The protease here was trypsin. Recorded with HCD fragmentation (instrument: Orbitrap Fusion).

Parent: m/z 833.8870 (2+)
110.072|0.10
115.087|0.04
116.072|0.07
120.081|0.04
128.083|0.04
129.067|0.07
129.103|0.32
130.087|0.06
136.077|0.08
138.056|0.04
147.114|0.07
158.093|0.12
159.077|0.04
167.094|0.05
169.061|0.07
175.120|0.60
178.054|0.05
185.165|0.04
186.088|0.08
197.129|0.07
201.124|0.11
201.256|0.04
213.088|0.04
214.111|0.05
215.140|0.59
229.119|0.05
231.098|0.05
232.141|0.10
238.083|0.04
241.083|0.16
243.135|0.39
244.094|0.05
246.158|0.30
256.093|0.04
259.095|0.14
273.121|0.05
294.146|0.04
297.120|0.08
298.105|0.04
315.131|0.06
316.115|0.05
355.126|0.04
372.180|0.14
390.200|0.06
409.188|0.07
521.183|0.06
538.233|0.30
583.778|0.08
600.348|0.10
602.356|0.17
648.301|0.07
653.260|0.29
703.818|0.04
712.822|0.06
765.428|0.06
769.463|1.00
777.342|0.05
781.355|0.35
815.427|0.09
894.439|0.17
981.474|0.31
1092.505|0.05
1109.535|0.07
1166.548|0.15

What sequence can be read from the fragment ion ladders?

In neutral form, the 2+ precursor at m/z 833.8870 has a mass of 1665.759 Da.

y-ion series, C-terminus onward, starting at 19.018 (water plus a proton):
y1 175.120: +156.102 = R
y2 246.158: +71.038 = A
y3 409.188: +163.030 = M(+31.99)
y4 538.233: +129.045 = E
y5 653.260: +115.027 = D
y6 781.355: +128.095 = K
y7 894.439: +113.084 = L/I
y8 981.474: +87.035 = S
y9 1109.535: +128.061 = Q
y10 1166.548: +57.013 = G
How far from the last y ion to MH+? 500.22 = unidentified residues

b series, reading in from the N-terminus, initial value a proton (1.007):
b2 243.135: +242.128 = tentatively E + L/I, or K + N, order unknown
b3 372.180: +129.045 = E

The complement of y 1166.548 lies 129.05 from b 372.180: E

The steps fix <242.128>EEGQSLKDEM(diox)AR, where a mass stands for residues that they leave open. Mass does not tell L from I, so L stands for either.

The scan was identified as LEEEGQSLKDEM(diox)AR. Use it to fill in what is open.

- LE: calculated 242.127, observed 242.128
Its calculated mass is 1665.752 Da, and the precursor gives 1665.759.

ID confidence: 0.90
Ions assigned: 158.093 y1-NH3 | 175.120 y1 | 186.088 int. GQ | 201.124 int. SL | 215.140 a2 | 231.098 int. EE-CO | 241.083 int. EE-H2O | 243.135 b2 | 246.158 y2 | 259.095 int. EE | 273.121 int. GQS | 297.120 int. EGQ-H2O | 298.105 int. EEG-H2O | 315.131 int. EGQ | 316.115 int. EEG | 372.180 b3 | 409.188 y3 | 538.233 y4 | 583.778 y10++ | 648.301 y11++ | 653.260 y5 | 703.818 y12-H2O++ | 712.822 y12++ | 777.342 y13++ | 781.355 y6 | 894.439 y7 | 981.474 y8 | 1092.505 y9-NH3 | 1109.535 y9 | 1166.548 y10